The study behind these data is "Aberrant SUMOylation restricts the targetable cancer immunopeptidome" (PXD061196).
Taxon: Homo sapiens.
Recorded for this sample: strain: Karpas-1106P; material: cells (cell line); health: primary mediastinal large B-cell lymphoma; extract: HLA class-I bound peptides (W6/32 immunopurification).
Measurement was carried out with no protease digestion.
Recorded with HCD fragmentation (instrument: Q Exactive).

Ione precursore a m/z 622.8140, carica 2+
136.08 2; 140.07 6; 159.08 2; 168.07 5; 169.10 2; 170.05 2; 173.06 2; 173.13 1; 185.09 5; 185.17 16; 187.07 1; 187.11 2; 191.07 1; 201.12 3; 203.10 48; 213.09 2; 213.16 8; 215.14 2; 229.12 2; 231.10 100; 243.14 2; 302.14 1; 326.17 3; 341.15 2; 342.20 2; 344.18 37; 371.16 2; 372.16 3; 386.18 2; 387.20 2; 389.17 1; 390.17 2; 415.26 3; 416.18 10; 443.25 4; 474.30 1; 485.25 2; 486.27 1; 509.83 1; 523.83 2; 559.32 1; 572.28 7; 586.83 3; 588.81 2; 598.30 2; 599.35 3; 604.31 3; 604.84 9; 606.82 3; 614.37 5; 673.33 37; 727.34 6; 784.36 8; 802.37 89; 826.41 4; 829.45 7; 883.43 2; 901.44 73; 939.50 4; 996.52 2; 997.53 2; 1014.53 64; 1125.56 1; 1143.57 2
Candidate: TELVETRPAGDG (confidence 0.99)
Molecular formula: C51H85N15O21
Precursor error: +7.2 ppm
Matched intensity: 86%
Precursor neutral mass: 1243.613 Da
Residues whose order the peaks leave open: P8-A9, D11-G12
Explained peaks: 231.10 b2, 802.37 y8, 901.44 y9, 1014.53 y10, 203.10 a2, 344.18 b3, 673.33 y7, 185.17 LV-CO internal, 416.18 y5, 784.36 y8-H2O, 213.16 LV internal, 572.28 y6, 829.45 b7, 443.25 b4, 415.26 a4, 326.17 b3-H2O, 201.12 VE-CO internal, 169.10 PA internal, 213.09 b2-H2O, 173.06 y2-H2O, 215.14 EL-CO internal, 1143.57 y11, 883.43 y9-H2O, 997.53 b9, 243.14 EL internal, 996.52 y10-H2O, 341.15 PAGD internal, 342.20 ELV internal, 229.12 VE internal, 387.20 ETR internal, 191.07 y2, 1125.56 y11-H2O, 486.27 VETR internal